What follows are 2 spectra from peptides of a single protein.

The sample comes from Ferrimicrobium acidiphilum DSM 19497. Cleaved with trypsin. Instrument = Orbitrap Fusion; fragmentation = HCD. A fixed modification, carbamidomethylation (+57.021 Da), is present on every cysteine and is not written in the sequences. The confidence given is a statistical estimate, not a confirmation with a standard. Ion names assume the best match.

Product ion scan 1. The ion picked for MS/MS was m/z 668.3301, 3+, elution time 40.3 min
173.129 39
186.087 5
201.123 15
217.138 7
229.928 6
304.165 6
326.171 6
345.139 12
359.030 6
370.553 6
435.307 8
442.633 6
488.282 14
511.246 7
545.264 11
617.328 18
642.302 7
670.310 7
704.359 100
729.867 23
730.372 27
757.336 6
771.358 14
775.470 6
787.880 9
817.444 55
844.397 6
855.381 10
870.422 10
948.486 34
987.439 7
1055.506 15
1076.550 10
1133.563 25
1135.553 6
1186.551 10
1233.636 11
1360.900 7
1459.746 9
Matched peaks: [(173.129, "a2+"), (186.087, "int GQ"), (201.123, "b2+"), (304.165, "y2+"), (326.171, "int PEV"), (345.139, "int SAAD"), (488.282, "y4+"), (545.264, "b6+"), (617.328, "y5+"), (642.302, "b7+"), (704.359, "y6+"), (729.867, "y13++"), (730.372, "y13++ isotope"), (771.358, "b8+"), (817.444, "y7+"), (870.422, "b9+"), (948.486, "y8+"), (1055.506, "b11+"), (1076.550, "y9+"), (1133.563, "y10+"), (1186.551, "b12+")]
Sequence: SISAADPEVGQMISEAIER (high)

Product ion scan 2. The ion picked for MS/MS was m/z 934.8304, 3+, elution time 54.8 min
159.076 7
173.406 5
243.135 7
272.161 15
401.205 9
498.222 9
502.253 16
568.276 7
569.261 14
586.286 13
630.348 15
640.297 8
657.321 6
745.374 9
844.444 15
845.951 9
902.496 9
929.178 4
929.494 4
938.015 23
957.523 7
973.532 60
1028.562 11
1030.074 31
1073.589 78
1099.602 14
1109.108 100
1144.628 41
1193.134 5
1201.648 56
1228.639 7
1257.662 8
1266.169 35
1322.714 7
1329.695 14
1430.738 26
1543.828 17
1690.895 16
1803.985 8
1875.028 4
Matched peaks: [(159.076, "b2+"), (243.135, "int LQ[Deamidated]"), (272.161, "b3+"), (401.205, "b4+"), (498.222, "b5-NH3+"), (502.253, "y4+"), (568.276, "b6-H2O+"), (569.261, "b6-NH3+"), (586.286, "b6+"), (630.348, "y5+"), (640.297, "b7-NH3+"), (657.321, "b7+"), (745.374, "y6+"), (844.444, "y7+"), (845.951, "y15++"), (902.496, "y16++"), (929.494, "y17-NH3++"), (938.015, "y17++"), (957.523, "y8+"), (973.532, "y18++"), (1028.562, "y9+"), (1030.074, "y19++"), (1073.589, "y20++"), (1099.602, "y10+"), (1109.108, "y21++"), (1144.628, "y22++"), (1193.134, "y23-NH3++"), (1201.648, "y23++"), (1228.639, "y11+"), (1257.662, "y24-NH3++"), (1266.169, "y24++"), (1322.714, "y25++"), (1329.695, "y12+"), (1430.738, "y13+"), (1543.828, "y14+"), (1690.895, "y15+"), (1803.985, "y16+"), (1875.028, "y17+")]
Sequence: SALQ[Deamidated]NAASIAALFLTTEAAIVDKPEEK (high)

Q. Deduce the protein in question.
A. Chaperonin GroEL (groL2, A0A0D8FWT3).

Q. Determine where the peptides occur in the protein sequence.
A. SISAADPEVGQMISEAIER (148-166), SALQNAASIAALFLTTEAAIVDKPEEK (503-529).

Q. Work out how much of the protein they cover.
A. Together they cover 46 out of 541 residues (9%).